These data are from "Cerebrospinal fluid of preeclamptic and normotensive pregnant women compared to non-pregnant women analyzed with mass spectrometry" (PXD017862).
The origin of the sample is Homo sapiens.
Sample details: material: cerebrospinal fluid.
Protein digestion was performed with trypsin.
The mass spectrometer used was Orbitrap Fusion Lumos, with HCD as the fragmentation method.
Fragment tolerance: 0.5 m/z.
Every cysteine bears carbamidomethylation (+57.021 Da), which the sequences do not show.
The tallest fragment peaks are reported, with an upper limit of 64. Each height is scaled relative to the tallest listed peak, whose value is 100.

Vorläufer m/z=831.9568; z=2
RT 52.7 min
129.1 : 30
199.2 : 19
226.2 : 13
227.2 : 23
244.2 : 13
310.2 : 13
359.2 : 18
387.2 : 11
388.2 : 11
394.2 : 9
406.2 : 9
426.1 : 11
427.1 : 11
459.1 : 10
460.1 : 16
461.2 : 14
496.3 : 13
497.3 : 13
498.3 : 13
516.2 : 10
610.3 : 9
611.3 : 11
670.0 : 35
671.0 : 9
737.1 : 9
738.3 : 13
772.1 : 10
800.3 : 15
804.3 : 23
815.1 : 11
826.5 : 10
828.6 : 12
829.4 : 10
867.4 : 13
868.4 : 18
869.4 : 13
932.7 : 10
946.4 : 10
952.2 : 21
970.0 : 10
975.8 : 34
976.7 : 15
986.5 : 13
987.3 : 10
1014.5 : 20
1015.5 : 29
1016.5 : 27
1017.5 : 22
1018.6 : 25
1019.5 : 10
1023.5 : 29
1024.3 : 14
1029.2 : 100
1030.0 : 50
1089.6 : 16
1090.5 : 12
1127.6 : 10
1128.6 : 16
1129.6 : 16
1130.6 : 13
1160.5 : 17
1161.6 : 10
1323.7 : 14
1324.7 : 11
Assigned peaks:
y3: 359.2
y10: 1018.6
y11: 1089.6
y12: 1160.5
y13: 1323.7
b2: 227.2
b9: 932.7
y2-18: 244.2
y5-17: 498.3
y8-18: 826.5
a2: 199.2
y10+i: 1019.5
y11+i: 1090.5
y12+i: 1161.6
y13+i: 1324.7
Best hit: LLIYAASSLQ[Deamidated]SGVPSR
Probability: 40%